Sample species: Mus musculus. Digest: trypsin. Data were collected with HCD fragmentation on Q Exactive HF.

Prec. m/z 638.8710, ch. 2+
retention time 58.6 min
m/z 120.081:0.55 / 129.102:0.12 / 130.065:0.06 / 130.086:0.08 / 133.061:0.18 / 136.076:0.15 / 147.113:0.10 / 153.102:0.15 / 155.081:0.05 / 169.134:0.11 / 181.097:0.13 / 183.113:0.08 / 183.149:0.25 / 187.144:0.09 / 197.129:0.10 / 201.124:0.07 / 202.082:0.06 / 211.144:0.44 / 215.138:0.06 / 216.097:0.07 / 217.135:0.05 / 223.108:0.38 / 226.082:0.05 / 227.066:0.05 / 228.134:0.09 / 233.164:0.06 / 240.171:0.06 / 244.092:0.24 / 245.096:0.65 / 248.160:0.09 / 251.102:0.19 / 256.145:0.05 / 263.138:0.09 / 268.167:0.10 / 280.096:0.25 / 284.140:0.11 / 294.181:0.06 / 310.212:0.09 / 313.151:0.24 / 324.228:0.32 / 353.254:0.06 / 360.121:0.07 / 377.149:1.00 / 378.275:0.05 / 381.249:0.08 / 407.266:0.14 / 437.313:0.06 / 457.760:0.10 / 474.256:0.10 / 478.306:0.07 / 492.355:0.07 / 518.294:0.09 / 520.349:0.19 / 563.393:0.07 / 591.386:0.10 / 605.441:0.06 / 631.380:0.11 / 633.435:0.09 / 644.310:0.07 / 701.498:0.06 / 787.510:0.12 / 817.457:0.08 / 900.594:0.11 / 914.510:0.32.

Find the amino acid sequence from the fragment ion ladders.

Converting the precursor at m/z 638.8710 (2+) to neutral mass gives 1275.727 Da.

y series read C-terminus first; origin at water plus a proton (19.018):
y1 133.061: +114.043 = N
y2 280.096: +147.035 = M(+15.99)
y3 377.149: +97.053 = P
y(n) 644.310: +267.161 = an unresolved gap
Subtracting the last y ion from MH+: 632.42 = an unresolved gap

Reading from the N-terminal end, the b series starts at a proton (1.007):
b2 211.144: +210.137 = perhaps L/I + P (order unknown)
b3 310.212: +99.068 = V
b4 407.266: +97.054 = P
b5 520.349: +113.083 = L/I
b6 633.435: +113.086 = L/I
b8 787.510: +154.075 = perhaps G + P (order unknown)
b9 900.594: +113.084 = L/I
Beyond the last b ion, up to the whole peptide (MH+, less water): 358.13 = an unresolved gap

Putting the steps together: (210.137 Da)VPLL(154.075 Da)LPM[+15.9949]N. This is not a full sequence. Leu and Ile weigh the same, so both are written L.

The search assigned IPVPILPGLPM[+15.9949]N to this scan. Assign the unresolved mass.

210.137 = IP (calculated 210.137)
154.075 = PG (calculated 154.074)
Peptide mass: 1275.726 Da (calculated).

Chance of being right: 0.99
Peak annotations: {"y1": 133.061, "a2": 183.149, "b2": 211.144, "y2-CH4SO": 216.097, "internal-LPG": 268.167, "y2": 280.096, "internal-PVP": 294.181, "b3": 310.212, "y3-CH4SO": 313.151, "internal-PIL": 324.228, "y3-NH3": 360.121, "y3": 377.149, "internal-ILPG": 381.249, "b4": 407.266, "internal-PILPG": 478.306, "a5": 492.355, "b5": 520.349, "internal-PILPGL": 591.386, "a6": 605.441, "b6": 633.435, "y6": 644.310, "b8": 787.510, "b9": 900.594}